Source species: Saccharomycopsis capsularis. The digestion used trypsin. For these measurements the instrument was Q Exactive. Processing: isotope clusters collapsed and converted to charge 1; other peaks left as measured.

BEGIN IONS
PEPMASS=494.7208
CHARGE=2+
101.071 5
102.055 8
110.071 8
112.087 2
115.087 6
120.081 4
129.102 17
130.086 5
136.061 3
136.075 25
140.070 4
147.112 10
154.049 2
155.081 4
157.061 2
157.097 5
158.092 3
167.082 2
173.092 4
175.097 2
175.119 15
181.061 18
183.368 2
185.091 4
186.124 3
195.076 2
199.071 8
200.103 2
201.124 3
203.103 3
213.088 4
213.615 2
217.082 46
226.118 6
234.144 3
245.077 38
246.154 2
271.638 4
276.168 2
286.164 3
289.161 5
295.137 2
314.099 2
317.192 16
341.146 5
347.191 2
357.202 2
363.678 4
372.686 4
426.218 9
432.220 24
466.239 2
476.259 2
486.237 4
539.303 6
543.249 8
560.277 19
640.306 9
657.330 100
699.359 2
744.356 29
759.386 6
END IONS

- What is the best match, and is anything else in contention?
  #1 EDSPQDAAR 0.99

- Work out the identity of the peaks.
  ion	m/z
y6+	657.330
a2+	217.082
b2+	245.077
y7+	744.356
y4+	432.220
y5+	560.277
y3+	317.192
y1+	175.119
y6-NH3+	640.306
y5-NH3+	543.249
a1+	102.055
int(PQ)	226.118
imm. Q	101.071
int(PQD)	341.146
int(SP-CO)	157.097
y5-H2O++	271.638
int(SP)	185.091
y7++	372.686
y7-H2O++	363.678
y1-NH3+	158.092
int(SP-H2O)	167.082
b3-H2O+	314.099
imm. R-NH3	112.087
y2+	246.154

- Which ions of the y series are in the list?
  y1, y2, y3, y4, y5, y6 and y7.

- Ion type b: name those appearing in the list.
  b2.

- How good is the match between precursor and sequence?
  The calculated m/z comes out at 494.7202, for an error of +1.3 ppm.

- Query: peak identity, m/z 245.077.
  The peak at m/z 245.077 is assigned to b2+, which represents the first 2 residues (ED), charge 1+.